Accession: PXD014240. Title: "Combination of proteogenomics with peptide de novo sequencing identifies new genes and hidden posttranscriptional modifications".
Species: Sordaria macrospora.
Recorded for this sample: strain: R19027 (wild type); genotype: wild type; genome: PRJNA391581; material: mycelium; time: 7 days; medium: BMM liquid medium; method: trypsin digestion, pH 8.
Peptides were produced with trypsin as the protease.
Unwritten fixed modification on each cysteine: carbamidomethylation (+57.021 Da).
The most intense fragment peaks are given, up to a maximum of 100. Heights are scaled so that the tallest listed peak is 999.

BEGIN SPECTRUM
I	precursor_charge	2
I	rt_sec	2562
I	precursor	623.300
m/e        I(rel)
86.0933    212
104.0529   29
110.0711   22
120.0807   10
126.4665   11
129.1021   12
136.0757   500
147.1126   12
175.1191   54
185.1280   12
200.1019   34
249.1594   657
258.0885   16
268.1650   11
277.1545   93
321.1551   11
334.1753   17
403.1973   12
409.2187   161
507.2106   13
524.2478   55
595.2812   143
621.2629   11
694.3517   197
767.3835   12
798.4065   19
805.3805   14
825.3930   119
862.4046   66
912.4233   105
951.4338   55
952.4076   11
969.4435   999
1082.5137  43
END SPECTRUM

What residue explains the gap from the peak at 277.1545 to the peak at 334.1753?
Peak-to-peak difference 57.0208; matches glycine (G), residue mass 57.0215.

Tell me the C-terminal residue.
Arginine, R.

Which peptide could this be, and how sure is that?
YIGSMVADAYR, probability 99%

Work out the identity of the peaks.
969.4435 y9, 249.1594 a2, 136.0757 immonium Y, 694.3517 y6, 409.2187 y3, 595.2812 y5, 825.3930 y7, 912.4233 y8, 277.1545 b2, 524.2478 y4, 951.4338 y9-18, 175.1191 y1, 104.0529 immonium M, 334.1753 b3, 403.1973 b4-18, 321.1551 y2-17

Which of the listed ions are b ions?
b2 and b3.

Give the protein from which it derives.
Fructose-1,6-bisphosphatase (SMACR_03433, A0A8S8ZIH3), residues 260 to 270.

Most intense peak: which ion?
The peak at m/z 969.4435 is assigned to y9, which represents the last 9 residues (GSMVADAYR), charge 1+.

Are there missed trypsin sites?
Missed cleavages: none.